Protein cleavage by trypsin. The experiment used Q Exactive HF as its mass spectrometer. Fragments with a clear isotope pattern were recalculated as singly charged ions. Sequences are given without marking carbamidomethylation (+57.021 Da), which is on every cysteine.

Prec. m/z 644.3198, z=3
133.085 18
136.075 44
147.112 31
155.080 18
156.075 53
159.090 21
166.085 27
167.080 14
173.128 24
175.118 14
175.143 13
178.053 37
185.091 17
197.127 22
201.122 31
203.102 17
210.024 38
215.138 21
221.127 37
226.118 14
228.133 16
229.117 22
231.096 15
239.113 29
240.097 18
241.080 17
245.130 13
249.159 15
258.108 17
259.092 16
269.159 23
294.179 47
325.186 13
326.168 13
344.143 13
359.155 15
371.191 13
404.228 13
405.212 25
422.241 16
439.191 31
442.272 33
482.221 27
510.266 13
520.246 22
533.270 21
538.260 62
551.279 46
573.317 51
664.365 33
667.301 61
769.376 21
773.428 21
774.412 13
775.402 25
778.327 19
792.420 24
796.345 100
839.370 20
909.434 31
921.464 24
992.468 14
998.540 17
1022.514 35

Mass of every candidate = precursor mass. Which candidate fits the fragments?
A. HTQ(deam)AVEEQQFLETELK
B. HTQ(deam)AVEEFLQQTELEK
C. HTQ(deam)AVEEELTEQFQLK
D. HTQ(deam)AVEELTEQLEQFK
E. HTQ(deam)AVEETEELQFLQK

D - HTQ(deam)AVEELTEQLEQFK. Ion types: b and y; matched: 6 for A, 6 for B, 7 for C, 14 for D and 6 for E.

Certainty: 95%
Fragment matches: 147.112 y1, 294.179 y2, 422.241 y3, 551.279 y4, 664.365 y5, 792.420 y6, 921.464 y7, 1022.514 y8, 239.113 b2, 439.191 b4, 538.260 b5, 667.301 b6, 796.345 b7, 909.434 b8, 404.228 y3-H2O, 405.212 y3-NH3, 533.270 y4-H2O, 774.412 y6-H2O, 775.402 y6-NH3, 520.246 b5-H2O, 778.327 b7-H2O, 992.468 b9-H2O, 510.266 a5, 197.127 internal-LT-H2O, 201.122 internal-VE-CO, 203.102 internal-TQ(deam)-CO, 215.138 internal-LT, 229.117 internal-VE, 231.096 internal-TQ(deam), 240.097 internal-EQ-H2O, 241.080 internal-EE-H2O, 258.108 internal-EQ, 259.092 internal-EE, 359.155 internal-TEQ, 371.191 internal-EQL